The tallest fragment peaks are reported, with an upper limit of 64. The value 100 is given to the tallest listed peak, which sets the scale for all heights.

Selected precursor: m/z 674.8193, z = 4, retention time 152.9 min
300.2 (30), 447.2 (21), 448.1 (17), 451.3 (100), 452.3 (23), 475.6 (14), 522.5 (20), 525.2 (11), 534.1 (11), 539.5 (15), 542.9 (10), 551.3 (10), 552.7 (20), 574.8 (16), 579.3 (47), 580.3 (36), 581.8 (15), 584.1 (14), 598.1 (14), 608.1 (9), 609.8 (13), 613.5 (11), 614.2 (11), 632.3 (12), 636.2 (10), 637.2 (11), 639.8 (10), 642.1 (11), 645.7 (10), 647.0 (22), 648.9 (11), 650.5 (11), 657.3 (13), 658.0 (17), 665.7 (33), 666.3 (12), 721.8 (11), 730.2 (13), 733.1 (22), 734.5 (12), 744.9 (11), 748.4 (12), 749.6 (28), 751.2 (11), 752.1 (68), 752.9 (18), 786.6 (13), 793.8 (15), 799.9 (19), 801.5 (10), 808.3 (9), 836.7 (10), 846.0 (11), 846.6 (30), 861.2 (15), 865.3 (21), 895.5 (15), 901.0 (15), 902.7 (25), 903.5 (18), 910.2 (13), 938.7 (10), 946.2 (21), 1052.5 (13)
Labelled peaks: {"y1": 451.3, "y2": 522.5, "y3": 579.3, "y4": 650.5, "y6": 808.3, "y12++": 752.1, "y13++": 801.5, "b3": 300.2, "b4": 447.2, "b7": 748.4, "b8": 861.2, "b11++": 598.1, "y1 iso1": 452.3}
Possible sequences:
1. [+42.0106]-ADAFGDELFSVFEDDSTSAAGAK[+304.2071] (0.99)
PTMs: acetylation on the N-terminus and a TMTpro tag on K23
Chemical formula: C112[13C]7H175N25[15N]2O44
Precursor error: +0.7 ppm
Share of listed intensity explained: 33%

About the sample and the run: Biological source: Mus musculus. Proteomics part of a multi-omics study of retinal aging across nine genetically diverse mouse strains (C57BL/6J, 129S1/SvImJ, NZO/HlLtJ, WSB/EiJ, CAST/EiJ, PWK/PhJ, NOD/ShiLtJ, A/J, BALB/cJ) at 4, 12 and 18+ months in both sexes. Retinal samples were randomized into TMTpro 16-plex multiplexes with a pooled carrier channel, so each run mixes strains and ages. Proteolysis: trypsin. MS instrument: Orbitrap Eclipse | fragmentation: CID. Fragment tolerance: 0.5 m/z.